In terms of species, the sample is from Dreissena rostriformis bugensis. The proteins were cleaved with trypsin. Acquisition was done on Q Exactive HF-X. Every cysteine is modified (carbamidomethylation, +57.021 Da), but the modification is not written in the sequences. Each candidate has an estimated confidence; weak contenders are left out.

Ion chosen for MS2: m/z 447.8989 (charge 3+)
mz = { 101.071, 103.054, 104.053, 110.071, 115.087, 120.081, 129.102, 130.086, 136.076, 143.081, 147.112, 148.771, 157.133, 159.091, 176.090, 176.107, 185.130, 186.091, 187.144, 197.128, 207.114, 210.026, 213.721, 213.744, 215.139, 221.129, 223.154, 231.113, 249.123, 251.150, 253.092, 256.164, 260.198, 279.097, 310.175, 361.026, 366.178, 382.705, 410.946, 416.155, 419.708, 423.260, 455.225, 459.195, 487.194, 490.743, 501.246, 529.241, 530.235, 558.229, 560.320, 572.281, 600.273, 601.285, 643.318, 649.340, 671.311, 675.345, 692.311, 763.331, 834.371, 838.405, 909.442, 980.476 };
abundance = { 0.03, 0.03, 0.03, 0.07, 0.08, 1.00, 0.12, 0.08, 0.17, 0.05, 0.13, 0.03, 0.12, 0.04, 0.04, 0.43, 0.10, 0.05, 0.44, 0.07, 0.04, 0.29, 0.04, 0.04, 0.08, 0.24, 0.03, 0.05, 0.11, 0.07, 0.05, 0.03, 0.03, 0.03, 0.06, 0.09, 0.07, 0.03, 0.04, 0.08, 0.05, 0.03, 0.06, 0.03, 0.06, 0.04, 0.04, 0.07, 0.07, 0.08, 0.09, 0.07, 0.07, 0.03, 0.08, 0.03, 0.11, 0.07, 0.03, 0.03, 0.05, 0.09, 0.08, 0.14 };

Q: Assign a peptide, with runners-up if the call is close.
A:
* FTIAAYDHLYK [99%]

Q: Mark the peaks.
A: 110.07 -> imm H; 115.09 -> internal AA-CO; 120.08 -> imm F; 129.10 -> y1-H2O; 130.09 -> y1-NH3; 136.08 -> imm Y; 143.08 -> internal AA; 147.11 -> y1; 157.13 -> internal IA-CO; 185.13 -> internal IA; 187.14 -> internal TI-CO; 197.13 -> internal TI-H2O; 215.14 -> internal TI; 221.13 -> a2; 223.15 -> internal HL-CO; 231.11 -> b2-H2O; 249.12 -> b2; 251.15 -> internal HL; 253.09 -> internal DH; 256.16 -> internal IAA; 279.10 -> internal YD; 310.18 -> y2; 366.18 -> internal DHL; 416.16 -> internal YDH; 419.71 -> y6(2+); 423.26 -> y3; 455.23 -> y7(2+); 487.19 -> internal AYDH; 490.74 -> y8(2+); 529.24 -> internal YDHL; 560.32 -> y4; 649.34 -> b6-H2O; 675.35 -> y5; 838.41 -> y6; 909.44 -> y7; 980.48 -> y8

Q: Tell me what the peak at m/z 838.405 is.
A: m/z 838.405 is y6: the last 6 residues (YDHLYK), charge 1+.

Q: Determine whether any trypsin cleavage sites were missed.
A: Count: 0.

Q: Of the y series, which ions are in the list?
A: y1, y2, y3, y4, y5, y6, y7 and y8.